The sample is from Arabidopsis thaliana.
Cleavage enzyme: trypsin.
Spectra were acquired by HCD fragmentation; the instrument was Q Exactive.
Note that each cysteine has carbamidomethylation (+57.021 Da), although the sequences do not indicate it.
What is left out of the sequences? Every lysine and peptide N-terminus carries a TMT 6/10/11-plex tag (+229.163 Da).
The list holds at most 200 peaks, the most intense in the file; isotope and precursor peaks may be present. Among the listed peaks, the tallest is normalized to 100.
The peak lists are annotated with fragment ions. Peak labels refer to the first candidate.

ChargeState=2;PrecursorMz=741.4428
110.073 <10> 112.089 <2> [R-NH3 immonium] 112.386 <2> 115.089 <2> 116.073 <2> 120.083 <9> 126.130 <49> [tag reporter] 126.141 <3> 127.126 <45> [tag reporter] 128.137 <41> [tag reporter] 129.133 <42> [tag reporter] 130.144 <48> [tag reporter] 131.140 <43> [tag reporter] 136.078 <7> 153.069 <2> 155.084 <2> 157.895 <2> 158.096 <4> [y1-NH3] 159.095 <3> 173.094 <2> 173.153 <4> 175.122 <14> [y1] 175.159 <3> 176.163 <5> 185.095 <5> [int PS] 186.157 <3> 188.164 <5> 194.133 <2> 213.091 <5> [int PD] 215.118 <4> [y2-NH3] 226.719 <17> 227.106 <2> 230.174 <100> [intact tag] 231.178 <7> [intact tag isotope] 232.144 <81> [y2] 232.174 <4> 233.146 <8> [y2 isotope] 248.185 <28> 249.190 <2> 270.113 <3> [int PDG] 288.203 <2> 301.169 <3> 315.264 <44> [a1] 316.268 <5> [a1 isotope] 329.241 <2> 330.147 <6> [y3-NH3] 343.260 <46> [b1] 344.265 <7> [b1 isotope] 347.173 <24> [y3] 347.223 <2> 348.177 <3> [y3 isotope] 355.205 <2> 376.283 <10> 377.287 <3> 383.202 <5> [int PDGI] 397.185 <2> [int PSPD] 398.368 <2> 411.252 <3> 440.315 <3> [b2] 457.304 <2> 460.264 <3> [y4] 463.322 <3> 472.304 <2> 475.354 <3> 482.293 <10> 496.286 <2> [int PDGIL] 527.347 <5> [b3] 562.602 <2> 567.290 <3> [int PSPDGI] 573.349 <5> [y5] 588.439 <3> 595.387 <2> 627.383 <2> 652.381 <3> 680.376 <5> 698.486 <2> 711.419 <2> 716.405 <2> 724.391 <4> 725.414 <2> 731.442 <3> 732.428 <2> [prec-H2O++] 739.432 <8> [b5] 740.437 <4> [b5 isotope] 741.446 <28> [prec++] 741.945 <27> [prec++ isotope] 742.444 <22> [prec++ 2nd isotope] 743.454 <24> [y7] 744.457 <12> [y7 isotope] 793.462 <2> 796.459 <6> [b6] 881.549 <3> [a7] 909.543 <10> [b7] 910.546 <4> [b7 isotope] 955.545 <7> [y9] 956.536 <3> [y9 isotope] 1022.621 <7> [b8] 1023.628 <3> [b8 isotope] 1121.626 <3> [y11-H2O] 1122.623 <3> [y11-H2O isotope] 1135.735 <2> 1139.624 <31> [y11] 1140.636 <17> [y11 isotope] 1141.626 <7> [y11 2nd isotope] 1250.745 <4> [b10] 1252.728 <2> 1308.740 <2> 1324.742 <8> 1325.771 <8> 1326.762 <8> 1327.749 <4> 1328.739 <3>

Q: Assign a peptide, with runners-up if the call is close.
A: LPSPDGILIN[Deamidated]GR 0.99

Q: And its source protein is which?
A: SKS6 (AXX17_At1g38570, A0A178W7S3), residues 187 to 198; number of other genes with the same peptide: 4.